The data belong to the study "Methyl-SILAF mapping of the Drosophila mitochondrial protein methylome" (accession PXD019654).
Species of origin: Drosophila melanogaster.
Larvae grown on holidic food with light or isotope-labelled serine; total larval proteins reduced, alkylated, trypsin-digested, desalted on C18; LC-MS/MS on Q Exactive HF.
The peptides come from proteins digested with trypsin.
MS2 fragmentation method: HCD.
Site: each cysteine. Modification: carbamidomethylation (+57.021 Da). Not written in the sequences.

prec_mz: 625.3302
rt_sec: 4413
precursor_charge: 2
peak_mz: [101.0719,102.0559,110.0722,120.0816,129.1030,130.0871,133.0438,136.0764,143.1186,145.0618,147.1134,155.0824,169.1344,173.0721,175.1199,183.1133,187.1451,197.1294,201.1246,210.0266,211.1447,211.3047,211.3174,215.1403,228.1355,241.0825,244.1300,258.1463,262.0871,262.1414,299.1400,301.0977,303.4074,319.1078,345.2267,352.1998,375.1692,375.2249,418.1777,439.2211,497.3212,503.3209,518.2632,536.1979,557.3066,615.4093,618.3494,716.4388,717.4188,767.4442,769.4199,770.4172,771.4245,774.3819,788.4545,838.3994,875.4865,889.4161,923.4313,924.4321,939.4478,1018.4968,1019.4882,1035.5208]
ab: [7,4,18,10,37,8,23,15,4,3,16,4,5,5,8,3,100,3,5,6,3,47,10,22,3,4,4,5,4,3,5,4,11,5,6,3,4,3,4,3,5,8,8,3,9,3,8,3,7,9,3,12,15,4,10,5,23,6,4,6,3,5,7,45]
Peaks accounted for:
147.11,y1 +K
262.14,y2 +D
375.22,y3 +L
503.32,y4 +K
618.35,y5 +D
717.42,y6 +V
788.45,y7 +A
875.49,y8 +S
1035.52,y9 +C
518.26,y9^2+
215.14,b2 +TI
375.17,b3 +C
129.10,y1-H2O
130.09,y1-NH3
244.13,y2-H2O
771.42,y7-NH3
1018.50,y9-NH3
197.13,b2-H2O
187.15,a2
258.15,int(SAV)
301.10,int(CSA-H2O)
319.11,int(CSA)
418.18,int(CSAV)
133.04,Imm-C(cam)
Peptide call: TICSAVDKLDK (prob. 99%)
Mods: only the fixed ones; Explained intensity: 57%; Observed mass: 1248.646 Da